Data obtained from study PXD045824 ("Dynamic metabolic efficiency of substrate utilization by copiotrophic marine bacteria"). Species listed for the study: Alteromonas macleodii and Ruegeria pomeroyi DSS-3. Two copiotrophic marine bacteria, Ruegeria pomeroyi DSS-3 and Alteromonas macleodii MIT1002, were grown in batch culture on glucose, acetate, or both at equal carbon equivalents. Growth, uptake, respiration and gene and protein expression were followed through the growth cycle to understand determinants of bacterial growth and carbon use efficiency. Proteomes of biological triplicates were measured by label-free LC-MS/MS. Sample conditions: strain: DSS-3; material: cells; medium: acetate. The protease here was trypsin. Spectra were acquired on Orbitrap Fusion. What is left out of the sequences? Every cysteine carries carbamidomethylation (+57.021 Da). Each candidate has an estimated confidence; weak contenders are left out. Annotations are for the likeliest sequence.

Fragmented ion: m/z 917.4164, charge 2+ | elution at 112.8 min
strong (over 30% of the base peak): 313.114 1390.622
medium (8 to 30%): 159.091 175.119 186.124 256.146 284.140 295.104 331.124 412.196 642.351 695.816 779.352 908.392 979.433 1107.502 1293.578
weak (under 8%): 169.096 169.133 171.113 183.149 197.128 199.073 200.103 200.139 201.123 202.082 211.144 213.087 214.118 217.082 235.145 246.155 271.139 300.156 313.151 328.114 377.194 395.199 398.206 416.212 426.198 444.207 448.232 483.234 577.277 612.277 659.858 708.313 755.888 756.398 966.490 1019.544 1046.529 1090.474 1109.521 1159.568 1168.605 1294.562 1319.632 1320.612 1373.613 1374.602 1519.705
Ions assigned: 1390.622 = y12, 313.114 = b3-H2O, 331.124 = b3, 979.433 = y9, 1107.502 = y10, 908.392 = y8, 175.119 = y1, 412.196 = internal PWQ, 1293.578 = y11, 284.140 = internal PW, 159.091 = immonium W, 779.352 = y7, 256.146 = internal PW-CO, 695.816 = y12^2+, 448.232 = y4, 217.082 = b2, 708.313 = y6, 1090.474 = y10-NH3, 444.207 = b4, 416.212 = a4, 183.149 = internal LP-CO, 211.144 = internal LP, 199.073 = b2-H2O, 426.198 = b4-H2O, 202.082 = internal SN, 377.194 = y3, 200.103 = internal QA, 246.155 = y2, 483.234 = internal PWQA, 612.277 = internal PWQAE, 577.277 = y5
Likeliest peptide: ESNLPWQAEAMEAMAR (secure, 99%)
Modifications: none
Calculated monoisotopic mass: 1832.8186 Da
Error: -0.2 ppm
Intensity explained: 74%
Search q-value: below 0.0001
Protein match: Glycosyltransferase (SPO3512, Q5LMQ1)
Position in protein: 112-127
Precursor neutral mass: 1832.818 Da
Order taken from the database: E1-S2